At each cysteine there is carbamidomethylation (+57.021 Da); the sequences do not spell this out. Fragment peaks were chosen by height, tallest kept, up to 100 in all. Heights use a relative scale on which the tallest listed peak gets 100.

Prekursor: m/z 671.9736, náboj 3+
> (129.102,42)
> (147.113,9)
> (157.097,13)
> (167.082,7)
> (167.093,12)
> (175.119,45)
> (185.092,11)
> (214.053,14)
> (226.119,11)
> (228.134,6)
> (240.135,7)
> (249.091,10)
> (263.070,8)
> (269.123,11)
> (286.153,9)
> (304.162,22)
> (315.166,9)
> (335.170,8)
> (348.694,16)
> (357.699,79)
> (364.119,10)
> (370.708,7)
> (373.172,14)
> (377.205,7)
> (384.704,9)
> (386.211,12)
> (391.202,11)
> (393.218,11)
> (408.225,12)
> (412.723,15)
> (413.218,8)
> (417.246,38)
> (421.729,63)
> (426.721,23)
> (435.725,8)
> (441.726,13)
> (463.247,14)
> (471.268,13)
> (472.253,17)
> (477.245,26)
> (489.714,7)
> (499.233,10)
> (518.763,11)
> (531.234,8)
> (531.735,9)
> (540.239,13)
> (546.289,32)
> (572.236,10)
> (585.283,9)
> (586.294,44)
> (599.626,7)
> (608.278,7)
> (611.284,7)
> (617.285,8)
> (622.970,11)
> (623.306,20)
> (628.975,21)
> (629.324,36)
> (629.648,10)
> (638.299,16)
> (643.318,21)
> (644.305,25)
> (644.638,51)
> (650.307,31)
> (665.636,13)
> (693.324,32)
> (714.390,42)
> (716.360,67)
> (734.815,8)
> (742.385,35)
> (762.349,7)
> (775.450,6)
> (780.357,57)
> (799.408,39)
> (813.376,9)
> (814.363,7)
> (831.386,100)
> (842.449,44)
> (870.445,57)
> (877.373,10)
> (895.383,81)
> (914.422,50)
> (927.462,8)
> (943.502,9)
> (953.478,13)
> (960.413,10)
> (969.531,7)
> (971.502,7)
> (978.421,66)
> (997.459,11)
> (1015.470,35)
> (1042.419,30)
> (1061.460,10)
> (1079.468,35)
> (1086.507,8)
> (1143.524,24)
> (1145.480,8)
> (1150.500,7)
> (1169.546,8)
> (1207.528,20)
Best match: KT(ph)N(deam)LELDRIEHS(ph)IER (0.98)
Chemical formula: C78H134N24O34P2
Share of listed intensity explained: 14%
Backbone bonds with an ion: 5 of 14
Residues the ladder does not order: K1-L6, R8-S12
Peak labels: y1 +R (175.119); y2 +E (304.162); y3 +I (417.246); b6 (780.357); b7 +D (895.383); y2-H2O (286.153); b6-H2O (762.349); b7-H2O (877.373); b10-H2O(2+) (638.299)

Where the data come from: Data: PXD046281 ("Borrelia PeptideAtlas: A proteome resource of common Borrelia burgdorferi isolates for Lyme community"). The sample was prepared from Borreliella burgdorferi. Recorded for this sample: run type: fraction series; strain: B31-5A4; extract: total proteome, high pH reversed-phase fractionation; fraction: fraction 8.